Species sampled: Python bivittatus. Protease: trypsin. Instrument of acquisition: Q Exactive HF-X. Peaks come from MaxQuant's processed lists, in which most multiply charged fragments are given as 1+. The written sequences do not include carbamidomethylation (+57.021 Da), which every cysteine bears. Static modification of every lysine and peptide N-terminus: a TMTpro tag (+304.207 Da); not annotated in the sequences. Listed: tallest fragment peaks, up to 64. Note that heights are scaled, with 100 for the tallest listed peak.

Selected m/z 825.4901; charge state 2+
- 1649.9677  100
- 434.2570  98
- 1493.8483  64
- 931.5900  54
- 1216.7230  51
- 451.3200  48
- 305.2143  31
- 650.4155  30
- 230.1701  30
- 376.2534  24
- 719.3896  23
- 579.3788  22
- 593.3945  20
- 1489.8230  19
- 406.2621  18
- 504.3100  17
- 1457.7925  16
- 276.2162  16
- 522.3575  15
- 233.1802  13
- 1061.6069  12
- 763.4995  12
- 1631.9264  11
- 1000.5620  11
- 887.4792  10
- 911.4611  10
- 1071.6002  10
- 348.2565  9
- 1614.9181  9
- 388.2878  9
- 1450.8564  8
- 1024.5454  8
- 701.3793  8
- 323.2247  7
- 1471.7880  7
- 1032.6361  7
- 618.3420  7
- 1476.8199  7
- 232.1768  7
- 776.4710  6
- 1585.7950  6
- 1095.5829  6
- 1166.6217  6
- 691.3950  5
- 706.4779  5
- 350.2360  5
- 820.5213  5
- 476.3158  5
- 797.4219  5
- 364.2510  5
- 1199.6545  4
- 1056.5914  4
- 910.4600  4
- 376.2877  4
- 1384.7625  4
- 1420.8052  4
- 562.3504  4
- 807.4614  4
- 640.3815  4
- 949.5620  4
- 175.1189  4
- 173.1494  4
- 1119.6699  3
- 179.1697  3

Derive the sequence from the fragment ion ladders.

Precursor m/z 825.4901, charge 2+, neutral mass 1648.966 Da.

For the y series, read from the C-terminus and start from water plus a proton (19.018):
y1 451.3200: +432.3022 = K(+304.21)
y2 579.3788: +128.0588 = Q
y3 650.4155: +71.0367 = A
y4 763.4995: +113.0840 = L/I
y6 931.5900: +168.0905 = a gap consistent with A + P
y7 1032.6361: +101.0461 = T
y8 1119.6699: +87.0338 = S
y9 1216.7230: +97.0531 = P
MH+ minus the last y ion: 433.25 = E with the terminal +304.21

b series, reading in from the N-terminus, initial value a proton (1.007):
b1 434.2570: +433.2497 = E with the terminal +304.21
b3 618.3420: +184.0850 = a gap consistent with P + S
b4 719.3896: +101.0476 = T
b6 887.4792: +168.0896 = a gap consistent with A + P
b7 1000.5620: +113.0828 = L/I
b8 1071.6002: +71.0382 = A
b9 1199.6545: +128.0543 = Q
Going from the last b ion to the whole peptide (MH+ minus water): 432.31 = K(+304.21)

Result: EPST<168.0896>LAQK, incomplete where a mass is shown. I and L are not distinguished.

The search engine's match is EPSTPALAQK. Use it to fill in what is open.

168.0896 = PA (calculated 168.090)
Its calculated mass is 1648.965 Da, and the precursor gives 1648.966.

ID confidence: very high
Fragment ions: tag ion at 305.2143; a_1 at 406.2621; b_1 at 434.2570; y_1 at 451.3200; y_2-17 at 562.3504; y_2 at 579.3788; b_3 at 618.3420; y_3 at 650.4155; a_4 at 691.3950; b_4-18 at 701.3793; b_4 at 719.3896; y_4 at 763.4995; b_6 at 887.4792; y_6 at 931.5900; b_7 at 1000.5620; y_7 at 1032.6361; b_8 at 1071.6002; y_8 at 1119.6699; b_9 at 1199.6545; y_9 at 1216.7230; precursor at 1649.9677